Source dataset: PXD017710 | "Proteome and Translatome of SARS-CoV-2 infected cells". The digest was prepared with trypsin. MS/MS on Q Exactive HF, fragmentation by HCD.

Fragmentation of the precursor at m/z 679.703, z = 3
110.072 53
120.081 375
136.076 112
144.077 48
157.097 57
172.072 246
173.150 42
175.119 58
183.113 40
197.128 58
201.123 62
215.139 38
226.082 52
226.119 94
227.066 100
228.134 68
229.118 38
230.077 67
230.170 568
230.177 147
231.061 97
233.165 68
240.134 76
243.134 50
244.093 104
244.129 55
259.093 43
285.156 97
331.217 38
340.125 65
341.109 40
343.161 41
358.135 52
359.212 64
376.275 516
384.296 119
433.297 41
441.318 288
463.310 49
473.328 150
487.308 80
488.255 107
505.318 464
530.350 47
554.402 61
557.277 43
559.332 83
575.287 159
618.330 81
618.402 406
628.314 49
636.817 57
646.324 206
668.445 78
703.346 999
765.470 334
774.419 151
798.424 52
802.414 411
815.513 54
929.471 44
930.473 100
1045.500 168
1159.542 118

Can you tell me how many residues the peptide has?
A total of 14 residues.

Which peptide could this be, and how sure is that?
[TMT6plex]-EESAGVQDNLFLEK[TMT6plex]
Reliability: very strong, 99%

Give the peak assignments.
y1 at 376.28, y2 at 505.32, y3 at 618.40, y4 at 765.47, b1 at 359.21, b2 at 488.26, b3 at 575.29, b4 at 646.32, b5 at 703.35, b6 at 802.41, b7 at 930.47, b8 at 1045.50, b9 at 1159.54, y2-H2O at 487.31, b3-H2O at 557.28, b4-H2O at 628.31, a1 at 331.22, a4 at 618.33, a6 at 774.42, GV internal at 157.10, LE-CO internal at 215.14, VQ internal at 228.13, DN internal at 230.08, LE internal at 243.13, QD internal at 244.09, GVQ internal at 285.16, VQD internal at 343.16, QDN internal at 358.14, imm(F) at 120.08, cleaved tag at 230.17

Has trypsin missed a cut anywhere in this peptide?
No site was missed.

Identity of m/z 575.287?
Peak at m/z 575.287, assigned b3: the first 3 residues (EES), charge 1+.

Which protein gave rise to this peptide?
Nuclear factor NF-kappa-B p105 subunit (NFKB1, P19838), residues 491 to 504.

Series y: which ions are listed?
y1, y2, y3 and y4.